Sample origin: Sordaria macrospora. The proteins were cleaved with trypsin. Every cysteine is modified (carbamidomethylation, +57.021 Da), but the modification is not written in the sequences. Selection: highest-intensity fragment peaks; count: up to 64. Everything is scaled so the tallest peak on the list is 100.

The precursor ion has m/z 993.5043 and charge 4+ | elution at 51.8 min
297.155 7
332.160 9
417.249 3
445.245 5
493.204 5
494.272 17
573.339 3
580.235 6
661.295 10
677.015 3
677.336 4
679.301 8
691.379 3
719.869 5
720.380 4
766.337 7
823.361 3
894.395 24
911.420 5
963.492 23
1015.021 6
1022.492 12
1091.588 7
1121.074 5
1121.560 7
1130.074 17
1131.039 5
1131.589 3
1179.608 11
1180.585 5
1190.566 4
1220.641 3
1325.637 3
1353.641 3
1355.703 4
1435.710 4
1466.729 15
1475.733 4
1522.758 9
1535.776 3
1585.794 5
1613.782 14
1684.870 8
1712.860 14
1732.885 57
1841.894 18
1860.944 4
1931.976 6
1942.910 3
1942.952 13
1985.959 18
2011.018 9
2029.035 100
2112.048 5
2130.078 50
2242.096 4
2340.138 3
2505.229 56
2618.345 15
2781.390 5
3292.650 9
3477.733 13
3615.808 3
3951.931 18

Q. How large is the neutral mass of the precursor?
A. In daltons, 3969.988, from (m/z − 1.00728) × 4.

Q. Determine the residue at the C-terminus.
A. It is arginine (R).

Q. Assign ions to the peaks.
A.
494.272	y4
963.492	y8
1091.588	y9 +K
1220.641	y10 +E
1435.710	y12 +NT
1522.758	y13 +S
1732.885	y15 +PL
1860.944	y16 +Q
1931.976	y17 +A
2029.035	y18 +P
1015.021	y18 2+
677.015	y18 3+
2130.078	y19 +T
1130.074	y20 2+ +E
1179.608	y21 2+ +V
2505.229	y22 +F
2618.345	y23 +I
2781.390	y24 +Y
3292.650	y30
3615.808	y33 +HSV
493.204	b4
580.235	b5 +S
679.301	b6 +V
766.337	b7 +S
823.361	b8 +G
894.395	b9 +A
1022.492	b10 +K
1190.566	b12 +PA
1353.641	b13 +Y
677.336	b13 2+
1466.729	b14 +I
1613.782	b15 +F
1712.860	b16 +V
1841.894	b17 +E
1942.952	b18 +T
1325.637	b25 2+
1121.560	b31 3+
3477.733	b32 +D
2011.018	y18-H2O
2112.048	y19-H2O
2242.096	y20-NH3
1121.074	y20-H2O 2+
2340.138	y21-H2O
661.295	b6-H2O
1585.794	a15
1684.870	a16
297.155	int PAQ
332.160	int PAY
445.245	int PAYI
691.379	int PAYIFV

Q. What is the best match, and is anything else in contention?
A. (+42.01)-SEPHSVSGAKPAYIFVETPAQPLSNTEKPKEDYGVR
P(correct): 0.99
Other possibilities: n/a

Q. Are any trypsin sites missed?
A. The enzyme failed to cut after K30, giving a count of 1.

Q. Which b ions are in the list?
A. b4, b5, b6, b7, b8, b9, b10, b12, b13, b14, b15, b16, b17, b18, b25, b31 and b32.

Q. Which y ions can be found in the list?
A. y4, y8, y9, y10, y12, y13, y15, y16, y17, y18, y19, y20, y21, y22, y23, y24, y30 and y33.

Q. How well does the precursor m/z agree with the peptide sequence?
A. Theory gives m/z 993.5010; the error is then +3.3 ppm.